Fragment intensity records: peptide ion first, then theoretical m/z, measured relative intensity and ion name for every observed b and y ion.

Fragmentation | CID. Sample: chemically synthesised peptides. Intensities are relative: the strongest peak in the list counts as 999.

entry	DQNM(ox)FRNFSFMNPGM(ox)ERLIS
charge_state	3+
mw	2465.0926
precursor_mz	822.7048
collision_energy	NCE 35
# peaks
1) 244.093:24 "b2"
2) 309.184:5 "y5 2+"
3) 332.218:67 "y3"
4) 358.136:39 "b3"
5) 411.213:84 "y7 2+"
6) 459.739:376 "y8 2+"
7) 488.319:142 "y4"
8) 505.171:100 "b4"
9) 516.761:227 "y9 2+"
10) 535.230:39 "b8 2+"
11) 578.746:138 "b9 2+"
12) 582.281:216 "y10 2+"
13) 617.362:183 "y5"
14) 652.240:255 "b5"
15) 652.280:255 "b10 2+"
16) 699.331:447 "y12 2+"
17) 717.800:902 "b11 2+"
18) 764.397:742 "y6"
19) 774.822:812 "b12 2+"
20) 829.887:58 "y14 2+"
21) 851.859:128 "b14 2+"
22) 907.937:144 "y15 2+"
23) 918.471:682 "y8"
24) 922.384:146 "b7"
25) 925.376:224 "b15 2+"
26) 981.472:290 "y16 2+"
27) 989.898:332 "b16 2+"
28) 1032.514:332 "y9"
29) 1054.989:255 "y17 2+"
30) 1067.948:295 "b17 2+"
31) 1069.452:166 "b8"
32) 1124.490:999 "b18 2+"
33) 1156.484:92 "b9"
34) 1163.555:102 "y10"
35) 1176.040:112 "y19 2+"
36) 1181.032:163 "b19 2+"
37) 1303.552:86 "b10"
38) 1310.623:92 "y11"
39) 1397.655:16 "y12"
40) 1434.593:102 "b11"
41) 1548.636:95 "b12"
42) 1702.710:4 "b14"

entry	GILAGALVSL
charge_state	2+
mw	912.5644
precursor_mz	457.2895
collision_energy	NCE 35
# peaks
1) 132.102:29 "y1"
2) 171.113:31 "b2"
3) 219.134:196 "y2"
4) 284.197:49 "b3"
5) 318.202:269 "y3"
6) 355.234:115 "b4"
7) 412.255:68 "b5"
8) 431.286:706 "y4"
9) 483.293:999 "b6"
10) 502.324:41 "y5"
11) 559.345:181 "y6"
12) 596.377:327 "b7"
13) 630.382:90 "y7"
14) 695.445:249 "b8"
15) 743.466:42 "y8"
16) 782.477:85 "b9"
17) 856.550:6 "y9"

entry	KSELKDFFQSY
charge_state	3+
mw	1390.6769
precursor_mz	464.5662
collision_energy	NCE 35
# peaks
1) 173.092:9 "b3 2+"
2) 182.081:284 "y1"
3) 216.134:2 "b2"
4) 269.113:274 "y2"
5) 345.177:48 "b3"
6) 351.195:28 "b6 2+"
7) 397.172:34 "y3"
8) 424.729:98 "b7 2+"
9) 498.263:63 "b8 2+"
10) 524.261:4 "y8 2+"
11) 544.240:26 "y4"
12) 562.293:502 "b9 2+"
13) 586.356:17 "b5"
14) 605.809:999 "b10 2+"
15) 632.298:10 "y10 2+"
16) 691.309:3 "y5"
17) 701.383:57 "b6"
18) 806.336:3 "y6"
19) 848.451:1 "b7"
20) 995.520:2 "b8"
21) 1047.515:1 "y8"

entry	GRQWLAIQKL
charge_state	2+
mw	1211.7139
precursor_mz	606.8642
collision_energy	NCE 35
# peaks
1) 214.130:15 "b2"
2) 260.197:183 "y2"
3) 321.180:4 "b5 2+"
4) 342.188:30 "b3"
5) 343.234:1 "y6 2+"
6) 356.698:31 "b6 2+"
7) 388.255:81 "y3"
8) 413.240:52 "b7 2+"
9) 436.274:4 "y7 2+"
10) 477.269:40 "b8 2+"
11) 500.303:10 "y8 2+"
12) 501.340:90 "y4"
13) 528.268:93 "b4"
14) 541.317:105 "b9 2+"
15) 572.377:134 "y5"
16) 578.353:18 "y9 2+"
17) 641.352:306 "b5"
18) 685.461:49 "y6"
19) 712.389:400 "b6"
20) 825.473:819 "b7"
21) 871.540:23 "y7"
22) 953.532:999 "b8"
23) 999.599:19 "y8"
24) 1081.626:31 "b9"